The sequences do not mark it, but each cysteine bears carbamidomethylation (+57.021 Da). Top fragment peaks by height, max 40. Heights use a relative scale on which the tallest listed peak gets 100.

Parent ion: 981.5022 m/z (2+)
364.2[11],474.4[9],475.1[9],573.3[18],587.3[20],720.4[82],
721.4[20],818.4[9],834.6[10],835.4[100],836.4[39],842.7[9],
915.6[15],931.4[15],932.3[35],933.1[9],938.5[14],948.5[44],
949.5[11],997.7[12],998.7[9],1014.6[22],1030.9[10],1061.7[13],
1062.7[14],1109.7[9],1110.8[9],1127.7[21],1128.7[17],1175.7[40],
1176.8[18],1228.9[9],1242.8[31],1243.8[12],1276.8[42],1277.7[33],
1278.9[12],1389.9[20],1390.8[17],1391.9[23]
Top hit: VPGYGVLTNIIN[Deamidated]GGLECGK, probability 0.65; VPGYGVITNIIN[Deamidated]GGIECGK, probability 0.35
Mass alone cannot separate the I and L versions.
Observed mass: 1960.990 Da
Fragment ions for the first candidate: 364.2 y3, 474.4 b5, 475.1 y9 2+ or y4-H2O, 573.3 b6, 720.4 y7, 721.4 y7 13C, 818.4 y8-NH3, 835.4 y8, 836.4 y8 13C, 932.3 y18 2+, 948.5 y9, 949.5 y9 13C, 997.7 b10-NH3, 998.7 b10-NH3 13C, 1014.6 b10, 1061.7 y10, 1109.7 b11-H2O, 1127.7 b11, 1128.7 b11 13C, 1175.7 y11, 1176.8 y11 13C, 1242.8 b12, 1243.8 b12 13C, 1276.8 y12, 1277.7 y12 13C, 1389.9 y13, 1390.8 y13 13C

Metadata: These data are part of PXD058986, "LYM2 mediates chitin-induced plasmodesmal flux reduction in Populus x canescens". The sample material stems from Populus tremula x Populus alba. Sample details: strain: INRA 717-1B4; material: leaf; extract: chitin bead affinity pull-down, SDS-PAGE gel slice in-gel tryptic digest. Cleaved with trypsin. Instrument used: LTQ Orbitrap Velos. Fragment masses are of low resolution, good to about 0.5 m/z.